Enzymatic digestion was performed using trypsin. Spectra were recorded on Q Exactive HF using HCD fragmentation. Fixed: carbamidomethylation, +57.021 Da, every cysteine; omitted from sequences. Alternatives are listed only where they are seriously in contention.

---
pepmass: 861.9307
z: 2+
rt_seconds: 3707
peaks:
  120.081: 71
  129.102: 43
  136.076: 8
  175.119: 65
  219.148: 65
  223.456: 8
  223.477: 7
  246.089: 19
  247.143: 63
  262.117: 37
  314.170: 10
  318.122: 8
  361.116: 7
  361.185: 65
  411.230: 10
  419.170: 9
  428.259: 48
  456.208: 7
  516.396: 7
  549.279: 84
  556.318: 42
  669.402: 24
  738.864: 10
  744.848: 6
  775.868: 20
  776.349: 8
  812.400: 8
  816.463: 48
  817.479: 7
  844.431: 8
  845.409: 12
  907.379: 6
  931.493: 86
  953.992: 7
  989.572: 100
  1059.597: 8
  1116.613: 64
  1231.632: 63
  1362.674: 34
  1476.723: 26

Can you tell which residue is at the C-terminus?
Residue: arginine (R).

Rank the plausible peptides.
VFNMDGKDFIQGPVR
Confidence: near certain

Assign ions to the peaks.
175.119 y_1; 428.259 y_4; 556.318 y_5; 669.402 y_6; 816.463 y_7; 931.493 y_8; 1059.597 y_9; 1116.613 y_10; 1231.632 y_11; 1362.674 y_12; 1476.723 y_13; 738.864 y_13++; 812.400 y_14++; 247.143 b_2; 361.185 b_3; 411.230 y_4-NH3; 219.148 a_2; 246.089 int. NM; 262.117 int. FN; 361.116 int. NMD; 120.081 imm F

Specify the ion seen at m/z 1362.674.
The peak at m/z 1362.674 comes from y_12, that is, the last 12 residues (MDGKDFIQGPVR), charge 1+.